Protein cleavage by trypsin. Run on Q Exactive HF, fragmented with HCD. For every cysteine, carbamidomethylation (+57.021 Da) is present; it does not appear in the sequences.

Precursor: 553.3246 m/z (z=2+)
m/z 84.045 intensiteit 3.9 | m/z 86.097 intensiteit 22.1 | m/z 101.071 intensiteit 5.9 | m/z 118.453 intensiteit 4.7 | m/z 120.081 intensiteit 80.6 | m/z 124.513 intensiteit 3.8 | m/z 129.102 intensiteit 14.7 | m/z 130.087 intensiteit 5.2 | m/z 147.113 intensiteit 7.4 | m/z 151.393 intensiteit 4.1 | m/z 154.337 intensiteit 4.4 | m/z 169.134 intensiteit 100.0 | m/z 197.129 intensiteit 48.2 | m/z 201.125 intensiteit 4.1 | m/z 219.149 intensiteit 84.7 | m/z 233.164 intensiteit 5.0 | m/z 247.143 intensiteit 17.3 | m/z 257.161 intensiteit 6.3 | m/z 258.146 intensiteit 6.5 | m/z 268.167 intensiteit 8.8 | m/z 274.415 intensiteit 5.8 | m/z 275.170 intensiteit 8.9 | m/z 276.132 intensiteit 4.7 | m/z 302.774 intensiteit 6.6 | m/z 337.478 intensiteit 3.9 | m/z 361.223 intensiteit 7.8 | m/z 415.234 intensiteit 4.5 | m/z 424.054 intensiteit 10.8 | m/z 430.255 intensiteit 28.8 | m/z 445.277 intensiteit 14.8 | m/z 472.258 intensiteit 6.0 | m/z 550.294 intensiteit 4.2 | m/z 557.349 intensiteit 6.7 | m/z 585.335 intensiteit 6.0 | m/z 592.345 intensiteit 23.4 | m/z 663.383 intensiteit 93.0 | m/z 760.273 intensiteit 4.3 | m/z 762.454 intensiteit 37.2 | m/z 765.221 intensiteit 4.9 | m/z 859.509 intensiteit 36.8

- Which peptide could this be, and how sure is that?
  FVPVAFGIQK
ID confidence: almost certain

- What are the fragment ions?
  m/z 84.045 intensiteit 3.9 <imm(Q-NH3)> | m/z 86.097 intensiteit 22.1 <imm(L/I)> | m/z 101.071 intensiteit 5.9 <imm(Q)> | m/z 118.453 intensiteit 4.7 <unassigned> | m/z 120.081 intensiteit 80.6 <imm(F)> | m/z 124.513 intensiteit 3.8 <unassigned> | m/z 129.102 intensiteit 14.7 <y1-H2O+> | m/z 130.087 intensiteit 5.2 <y1-NH3+> | m/z 147.113 intensiteit 7.4 <y1+> | m/z 151.393 intensiteit 4.1 <unassigned> | m/z 154.337 intensiteit 4.4 <unassigned> | m/z 169.134 intensiteit 100.0 <internal-VP-CO> | m/z 197.129 intensiteit 48.2 <internal-VP> | m/z 201.125 intensiteit 4.1 <unassigned> | m/z 219.149 intensiteit 84.7 <a2+> | m/z 233.164 intensiteit 5.0 <unassigned> | m/z 247.143 intensiteit 17.3 <b2+> | m/z 257.161 intensiteit 6.3 <y2-H2O+> | m/z 258.146 intensiteit 6.5 <y2-NH3+> | m/z 268.167 intensiteit 8.8 <internal-PVA> | m/z 274.415 intensiteit 5.8 <unassigned> | m/z 275.170 intensiteit 8.9 <y2+> | m/z 276.132 intensiteit 4.7 <internal-AFG> | m/z 302.774 intensiteit 6.6 <unassigned> | m/z 337.478 intensiteit 3.9 <unassigned> | m/z 361.223 intensiteit 7.8 <unassigned> | m/z 415.234 intensiteit 4.5 <internal-PVAF> | m/z 424.054 intensiteit 10.8 <unassigned> | m/z 430.255 intensiteit 28.8 <y8++> | m/z 445.277 intensiteit 14.8 <y4+> | m/z 472.258 intensiteit 6.0 <internal-PVAFG> | m/z 550.294 intensiteit 4.2 <unassigned> | m/z 557.349 intensiteit 6.7 <unassigned> | m/z 585.335 intensiteit 6.0 <unassigned> | m/z 592.345 intensiteit 23.4 <y5+> | m/z 663.383 intensiteit 93.0 <y6+> | m/z 760.273 intensiteit 4.3 <unassigned> | m/z 762.454 intensiteit 37.2 <y7+> | m/z 765.221 intensiteit 4.9 <unassigned> | m/z 859.509 intensiteit 36.8 <y8+>

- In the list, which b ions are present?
  b2.

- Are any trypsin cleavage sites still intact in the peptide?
  No, none.

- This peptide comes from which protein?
  Probable elongation factor 1-delta (eEF1delta, Q9VL18), residues 208 to 217.